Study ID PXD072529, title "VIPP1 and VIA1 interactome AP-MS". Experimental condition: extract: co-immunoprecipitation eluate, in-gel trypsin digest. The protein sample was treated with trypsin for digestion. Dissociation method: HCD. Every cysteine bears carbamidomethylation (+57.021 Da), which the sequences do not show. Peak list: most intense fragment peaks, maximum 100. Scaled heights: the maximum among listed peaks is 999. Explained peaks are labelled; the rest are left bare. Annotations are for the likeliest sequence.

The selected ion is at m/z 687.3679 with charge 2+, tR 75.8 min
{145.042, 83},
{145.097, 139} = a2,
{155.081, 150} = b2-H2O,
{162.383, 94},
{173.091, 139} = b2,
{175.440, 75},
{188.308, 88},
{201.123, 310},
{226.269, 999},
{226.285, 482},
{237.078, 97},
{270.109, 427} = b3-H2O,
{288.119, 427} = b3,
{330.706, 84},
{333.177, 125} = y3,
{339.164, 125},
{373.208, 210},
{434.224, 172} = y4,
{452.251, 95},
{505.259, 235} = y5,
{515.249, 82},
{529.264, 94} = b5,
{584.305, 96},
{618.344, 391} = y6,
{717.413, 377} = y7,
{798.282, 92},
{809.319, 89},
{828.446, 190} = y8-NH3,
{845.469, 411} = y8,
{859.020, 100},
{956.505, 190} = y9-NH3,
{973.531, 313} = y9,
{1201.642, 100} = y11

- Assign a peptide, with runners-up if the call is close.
  ATDIQQVLATADK [near certain]

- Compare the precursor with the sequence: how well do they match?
  Compared with the calculated m/z (687.3672), the error amounts to +1.0 ppm.

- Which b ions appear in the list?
  b2, b3 and b5.

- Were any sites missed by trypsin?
  It has none.